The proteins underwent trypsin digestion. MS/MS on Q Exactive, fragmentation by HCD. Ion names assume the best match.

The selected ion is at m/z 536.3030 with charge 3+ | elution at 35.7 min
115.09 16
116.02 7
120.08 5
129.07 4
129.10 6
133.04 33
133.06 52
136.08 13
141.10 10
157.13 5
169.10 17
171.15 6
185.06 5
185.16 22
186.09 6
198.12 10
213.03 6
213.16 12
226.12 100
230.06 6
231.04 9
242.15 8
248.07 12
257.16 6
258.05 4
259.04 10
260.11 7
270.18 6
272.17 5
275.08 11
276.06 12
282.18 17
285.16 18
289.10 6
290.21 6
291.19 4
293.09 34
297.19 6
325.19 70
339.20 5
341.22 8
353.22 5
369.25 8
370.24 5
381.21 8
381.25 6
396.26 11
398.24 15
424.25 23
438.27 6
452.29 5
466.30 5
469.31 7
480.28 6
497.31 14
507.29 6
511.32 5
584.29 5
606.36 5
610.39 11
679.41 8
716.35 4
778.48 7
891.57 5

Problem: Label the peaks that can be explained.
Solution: 133.06 [y(1)] | 293.09 [y(2)] | 213.16 [b(2)] | 341.22 [b(3)] | 398.24 [b(4)] | 497.31 [b(5)] | 610.39 [b(6)] | 778.48 [b(8)] | 891.57 [b(9)] | 275.08 [y(2)-18] | 276.06 [y(2)-17] | 480.28 [b(5)-17] | 185.16 [a(2)] | 370.24 [a(4)] | 469.31 [a(5)] | 270.18 [internal GVL] | 282.18 [internal LPA] | 285.16 [internal QGV] | 325.19 [internal PQV] | 339.20 [internal LPQ] | 381.25 [internal VLPA] | 424.25 [internal PQVV] | 438.27 [internal LPQV] | 507.29 [internal PALPQ] | 606.36 [internal PALPQV] | 133.04 [imm C(cam)]

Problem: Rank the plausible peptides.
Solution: {"VLQGVLPALPQVVC[Carbamidomethyl]N": 0.99}

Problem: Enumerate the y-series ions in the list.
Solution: y1 and y2.